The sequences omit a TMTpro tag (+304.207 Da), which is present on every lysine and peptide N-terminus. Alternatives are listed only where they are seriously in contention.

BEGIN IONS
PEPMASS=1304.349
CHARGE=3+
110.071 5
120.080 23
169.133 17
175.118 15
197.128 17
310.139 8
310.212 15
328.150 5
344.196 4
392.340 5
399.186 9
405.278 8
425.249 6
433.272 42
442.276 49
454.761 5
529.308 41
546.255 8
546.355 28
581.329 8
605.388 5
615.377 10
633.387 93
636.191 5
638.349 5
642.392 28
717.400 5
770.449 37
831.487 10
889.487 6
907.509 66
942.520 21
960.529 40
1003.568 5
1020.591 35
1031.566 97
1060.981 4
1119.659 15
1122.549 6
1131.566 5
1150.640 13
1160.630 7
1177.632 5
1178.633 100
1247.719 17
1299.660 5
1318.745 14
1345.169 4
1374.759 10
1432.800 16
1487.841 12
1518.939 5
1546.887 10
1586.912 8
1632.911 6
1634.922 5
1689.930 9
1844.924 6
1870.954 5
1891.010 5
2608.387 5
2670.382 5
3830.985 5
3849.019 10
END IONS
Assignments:
110.071: Imm-H
120.080: Imm-F
169.133: internal PV-28
175.118: y1
197.128: internal PV
310.139: internal PTE-18
310.212: internal PVL
328.150: internal PTE
344.196: internal FPV
399.186: internal PTEA
405.278: a1
425.249: y4-17
433.272: b1
442.276: y4
529.308: y5
546.255: internal PTEAF
546.355: b2
581.329: internal PVLVGD
605.388: a3
615.377: b3-18
633.387: b3
642.392: y6
770.449: y7
831.487: b5
907.509: y8
942.520: b6-18
960.529: b6
1003.568: y9-17
1020.591: y9
1031.566: b7
1119.659: y10
1150.640: a8
1160.630: b8-18
1178.633: b8
1247.719: y11
1318.745: y12
1374.759: b10
1432.800: y13
1487.841: b11
1586.912: b12
1632.911: y15
1689.930: y16
1891.010: y18
Matches:
1. QLSPTEAFPVLVGDM(ox)DNSGSLNAQVIHQLSPGLR (99%)
Monoisotopic mass: 3910.0219 Da
Explained intensity: 90%
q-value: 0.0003
Species: Mus musculus
Observed mass: 3910.025 Da
Order not fixed by the main ion series: P4-T5, P9-V10, G13-D16, N17-S18, S20-L21, P31-L33

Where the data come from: The sample was prepared from Mus musculus. Recorded for this sample: strain: C57BL/6J; genotype: wild type; mixed in run: ages 6, 15, 24 and 30 months. Digestion protease: trypsin. The mass spectrometer used for acquisition was Orbitrap Fusion Lumos.